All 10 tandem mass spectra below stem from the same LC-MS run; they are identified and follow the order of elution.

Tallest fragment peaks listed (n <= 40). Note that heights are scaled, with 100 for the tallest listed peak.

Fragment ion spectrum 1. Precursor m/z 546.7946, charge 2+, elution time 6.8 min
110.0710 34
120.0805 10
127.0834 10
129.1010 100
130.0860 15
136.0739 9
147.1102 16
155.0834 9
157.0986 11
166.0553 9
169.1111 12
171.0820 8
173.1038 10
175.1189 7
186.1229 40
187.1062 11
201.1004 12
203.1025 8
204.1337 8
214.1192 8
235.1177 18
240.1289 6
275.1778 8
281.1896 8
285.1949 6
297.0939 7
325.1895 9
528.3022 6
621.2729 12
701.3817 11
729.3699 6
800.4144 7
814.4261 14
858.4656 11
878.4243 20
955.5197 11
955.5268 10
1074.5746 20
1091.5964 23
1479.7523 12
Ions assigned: H immonium at 110.0710; y1-18 at 129.1010; y1-17 at 130.0860; y1 at 147.1102; y2-18 at 186.1229; y2-17 at 187.1062; y2 at 204.1337; b2 at 235.1177; b8-18 at 729.3699; y10 at 858.4656; y11 at 955.5197
Candidate: HPGLGDGIAAGK (prob. 90%)
Modifications: none
Bonds covered: 4 of 11
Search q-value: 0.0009

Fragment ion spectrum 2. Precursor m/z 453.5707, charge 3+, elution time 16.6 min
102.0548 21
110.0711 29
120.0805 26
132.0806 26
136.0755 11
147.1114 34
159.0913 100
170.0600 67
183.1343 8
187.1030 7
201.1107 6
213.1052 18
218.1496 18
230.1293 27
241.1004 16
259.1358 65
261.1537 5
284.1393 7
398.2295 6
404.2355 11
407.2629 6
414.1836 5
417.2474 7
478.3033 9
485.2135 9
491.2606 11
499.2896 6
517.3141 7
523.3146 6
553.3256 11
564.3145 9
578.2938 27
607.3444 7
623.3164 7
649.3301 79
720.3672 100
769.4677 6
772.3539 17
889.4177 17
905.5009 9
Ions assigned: E immonium at 102.0548; H immonium at 110.0711; F immonium at 120.0805; y1 at 147.1114; y3 at 407.2629; y4 at 478.3033; y5 at 607.3444; b6 at 623.3164
Candidate: ALHTAEEEAFLK (prob. 90%)
Modifications: none
Bonds covered: 5 of 11
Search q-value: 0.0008

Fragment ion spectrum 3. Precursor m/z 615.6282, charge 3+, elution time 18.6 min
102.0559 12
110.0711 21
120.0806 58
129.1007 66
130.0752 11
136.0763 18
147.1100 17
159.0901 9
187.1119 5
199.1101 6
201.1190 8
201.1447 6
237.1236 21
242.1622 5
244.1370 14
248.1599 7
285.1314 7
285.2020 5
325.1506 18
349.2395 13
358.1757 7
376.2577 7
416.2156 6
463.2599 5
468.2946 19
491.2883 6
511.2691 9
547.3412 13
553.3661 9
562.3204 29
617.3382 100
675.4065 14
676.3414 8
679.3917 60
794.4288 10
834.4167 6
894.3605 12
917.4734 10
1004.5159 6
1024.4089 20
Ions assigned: E immonium at 102.0559; H immonium at 110.0711; F immonium at 120.0806; Y immonium at 136.0763; y1 at 147.1100; a2 at 237.1236; y2 at 248.1599; y3 at 376.2577; int ADKT at 416.2156; y4 at 491.2883; y5 at 562.3204; y6 at 675.4065; b7 at 894.3605
Candidate: TYFHETDEFIADKTK (prob. 99%)
Modifications: none
Bonds covered: 7 of 14
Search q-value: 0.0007

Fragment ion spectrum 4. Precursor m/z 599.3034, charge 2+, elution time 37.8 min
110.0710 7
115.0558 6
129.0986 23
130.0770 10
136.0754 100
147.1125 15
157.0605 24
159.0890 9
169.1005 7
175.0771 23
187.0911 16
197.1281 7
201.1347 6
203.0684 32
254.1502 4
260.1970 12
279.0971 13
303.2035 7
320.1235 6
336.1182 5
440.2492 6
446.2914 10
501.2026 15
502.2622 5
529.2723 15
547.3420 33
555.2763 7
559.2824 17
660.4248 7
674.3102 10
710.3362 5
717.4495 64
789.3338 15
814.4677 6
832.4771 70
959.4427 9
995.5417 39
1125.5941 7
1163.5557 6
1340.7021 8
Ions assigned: Y immonium at 136.0754; y1 at 147.1125; b2 at 203.0684; y2 at 260.1970; int DY at 279.0971; int YDG at 336.1182; y4 at 446.2914; y5 at 547.3420; y6 at 660.4248; y7 at 717.4495; y8-18 at 814.4677; y8 at 832.4771; y9 at 995.5417
Candidate: SDYDGITSVLK (prob. 99%)
Modifications: none
Bonds covered: 8 of 10
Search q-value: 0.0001

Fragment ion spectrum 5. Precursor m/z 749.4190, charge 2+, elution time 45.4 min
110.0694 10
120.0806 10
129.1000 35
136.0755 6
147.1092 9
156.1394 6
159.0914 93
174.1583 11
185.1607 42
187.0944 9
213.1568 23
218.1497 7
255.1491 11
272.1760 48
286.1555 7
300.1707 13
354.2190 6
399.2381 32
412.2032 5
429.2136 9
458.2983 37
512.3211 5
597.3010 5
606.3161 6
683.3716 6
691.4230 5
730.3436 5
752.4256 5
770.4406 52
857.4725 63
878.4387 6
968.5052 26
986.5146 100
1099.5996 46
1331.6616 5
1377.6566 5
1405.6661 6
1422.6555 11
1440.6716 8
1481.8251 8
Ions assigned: W immonium at 159.0914; b2 at 213.1568; int WI-28 at 272.1760; int VW at 286.1555; int WI at 300.1707; b3 at 399.2381; int WIE at 429.2136; y4 at 458.2983; b4 at 512.3211; y7-18 at 752.4256; y7 at 770.4406; y8 at 857.4725; y9-18 at 968.5052; y9 at 986.5146; y10 at 1099.5996
Candidate: LVWIESPTNPTLK (prob. 99%)
Modifications: none
Bonds covered: 6 of 12
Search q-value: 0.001

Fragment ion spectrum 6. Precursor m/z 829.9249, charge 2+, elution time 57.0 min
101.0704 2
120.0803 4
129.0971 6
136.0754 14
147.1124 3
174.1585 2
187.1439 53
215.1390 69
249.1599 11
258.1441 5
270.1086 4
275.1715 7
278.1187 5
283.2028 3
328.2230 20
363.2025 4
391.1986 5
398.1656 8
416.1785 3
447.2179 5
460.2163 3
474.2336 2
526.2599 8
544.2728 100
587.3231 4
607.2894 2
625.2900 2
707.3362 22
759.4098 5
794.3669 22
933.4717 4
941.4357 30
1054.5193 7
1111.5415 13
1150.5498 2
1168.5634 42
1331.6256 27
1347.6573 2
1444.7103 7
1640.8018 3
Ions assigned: Q immonium at 101.0704; F immonium at 120.0803; Y immonium at 136.0754; y1 at 147.1124; a2 at 187.1439; b2 at 215.1390; y2-17 at 258.1441; int PGD at 270.1086; y2 at 275.1715; b3 at 328.2230; int LYGG at 391.1986; int PGDQ at 398.1656; y4 at 447.2179; y5-18 at 526.2599; y5 at 544.2728; b6-18 at 587.3231; y6 at 707.3362; y7 at 794.3669; y8 at 941.4357; y9 at 1054.5193; y10 at 1111.5415; y11-18 at 1150.5498; y11 at 1168.5634; y12 at 1331.6256; y13 at 1444.7103
Candidate: TLLYGGLFSYPGDQK (prob. 99%)
Modifications: none
Bonds covered: 12 of 14
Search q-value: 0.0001

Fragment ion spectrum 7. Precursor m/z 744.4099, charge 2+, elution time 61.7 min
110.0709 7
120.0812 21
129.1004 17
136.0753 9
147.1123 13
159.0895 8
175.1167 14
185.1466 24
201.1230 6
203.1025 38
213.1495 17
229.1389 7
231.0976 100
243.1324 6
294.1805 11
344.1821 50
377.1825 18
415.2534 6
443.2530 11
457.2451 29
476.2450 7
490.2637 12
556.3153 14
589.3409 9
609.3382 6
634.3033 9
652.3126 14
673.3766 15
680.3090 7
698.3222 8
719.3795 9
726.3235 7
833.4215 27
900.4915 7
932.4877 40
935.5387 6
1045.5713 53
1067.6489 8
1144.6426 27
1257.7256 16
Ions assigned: F immonium at 120.0812; Y immonium at 136.0753; y1 at 147.1123; a2 at 203.1025; b2 at 231.0976; int EL at 243.1324; y2 at 294.1805; b3 at 344.1821; int VNY at 377.1825; a4 at 415.2534; b4 at 443.2530; y3 at 457.2451; int LVNY at 490.2637; y4 at 556.3153; y5 at 719.3795; y6 at 833.4215; y7 at 932.4877; y8 at 1045.5713; y9 at 1144.6426; y10 at 1257.7256
Candidate: TELVLVNYVYFK (prob. 99%)
Modifications: none
Bonds covered: 10 of 11
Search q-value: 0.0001

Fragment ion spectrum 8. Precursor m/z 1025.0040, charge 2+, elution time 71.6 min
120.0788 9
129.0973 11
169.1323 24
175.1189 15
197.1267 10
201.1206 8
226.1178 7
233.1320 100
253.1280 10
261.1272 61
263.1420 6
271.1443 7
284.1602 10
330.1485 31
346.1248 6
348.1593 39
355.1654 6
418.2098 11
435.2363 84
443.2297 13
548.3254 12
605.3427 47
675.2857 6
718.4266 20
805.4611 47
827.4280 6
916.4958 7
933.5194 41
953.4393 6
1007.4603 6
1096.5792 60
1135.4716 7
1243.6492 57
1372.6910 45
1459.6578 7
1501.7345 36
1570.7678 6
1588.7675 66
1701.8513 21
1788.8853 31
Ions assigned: F immonium at 120.0788; y1 at 175.1189; b2-64 at 197.1267; a2 at 233.1320; b2 at 261.1272; b3-64 at 284.1602; b3-18 at 330.1485; int SEE at 346.1248; b3 at 348.1593; y3-17 at 418.2098; y3 at 435.2363; b4-18 at 443.2297; y4 at 548.3254; y5 at 605.3427; y6 at 718.4266; y7 at 805.4611; y8-17 at 916.4958; y8 at 933.5194; b8 at 953.4393; y9 at 1096.5792; y10 at 1243.6492; y11 at 1372.6910; y12 at 1501.7345; y13-18 at 1570.7678; y13 at 1588.7675; y14 at 1701.8513; y15 at 1788.8853
Candidate: M(ox)ISLSEEFYQSLGLPYR (prob. 99%)
Modifications: oxidation on M1
Bonds covered: 14 of 16
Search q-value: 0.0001

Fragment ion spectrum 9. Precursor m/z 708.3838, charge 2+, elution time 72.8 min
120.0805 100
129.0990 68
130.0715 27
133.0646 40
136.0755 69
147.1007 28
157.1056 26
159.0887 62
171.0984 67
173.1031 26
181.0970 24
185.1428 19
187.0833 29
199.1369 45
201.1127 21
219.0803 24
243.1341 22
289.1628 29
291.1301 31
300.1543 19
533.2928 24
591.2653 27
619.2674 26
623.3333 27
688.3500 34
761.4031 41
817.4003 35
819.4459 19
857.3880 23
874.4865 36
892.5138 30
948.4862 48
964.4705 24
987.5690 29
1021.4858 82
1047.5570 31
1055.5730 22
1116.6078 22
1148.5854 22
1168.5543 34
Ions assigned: b3 at 300.1543; y5 at 533.2928; y7 at 761.4031; y8 at 874.4865; y9 at 987.5690; y10 at 1116.6078
Candidate: DALELILDTGIDK (prob. 90%)
Modifications: none
Bonds covered: 5 of 12
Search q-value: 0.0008

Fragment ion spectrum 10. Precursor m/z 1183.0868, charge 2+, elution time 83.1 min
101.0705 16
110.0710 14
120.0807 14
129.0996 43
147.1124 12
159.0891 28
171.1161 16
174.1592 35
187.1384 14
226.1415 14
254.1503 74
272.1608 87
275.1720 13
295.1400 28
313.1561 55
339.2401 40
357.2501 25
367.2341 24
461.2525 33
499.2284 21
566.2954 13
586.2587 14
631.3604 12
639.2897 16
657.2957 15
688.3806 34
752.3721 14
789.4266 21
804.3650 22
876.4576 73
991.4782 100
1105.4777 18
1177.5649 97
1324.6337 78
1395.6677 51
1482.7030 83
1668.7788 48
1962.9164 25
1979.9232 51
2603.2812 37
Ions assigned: Q immonium at 101.0705; F immonium at 120.0807; y1 at 147.1124; W immonium at 159.0891; b2 at 171.1161; b3-18 at 254.1503; b3 at 272.1608; y2 at 275.1720; b4-18 at 367.2341; y3 at 461.2525; int PSQW at 499.2284; int PSQWS at 586.2587; y5 at 631.3604; int PSQWSA at 657.2957; y6 at 688.3806; y7 at 789.4266; y8 at 876.4576; y9 at 991.4782; y10 at 1177.5649; y11 at 1324.6337; y12 at 1395.6677; y13 at 1482.7030; y14 at 1668.7788; y17-18 at 1962.9164
Candidate: LGTIPSQWSAFWDSTGGLWQK (prob. 99%)
Modifications: none
Bonds covered: 15 of 20
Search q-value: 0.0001

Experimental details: Digest: trypsin.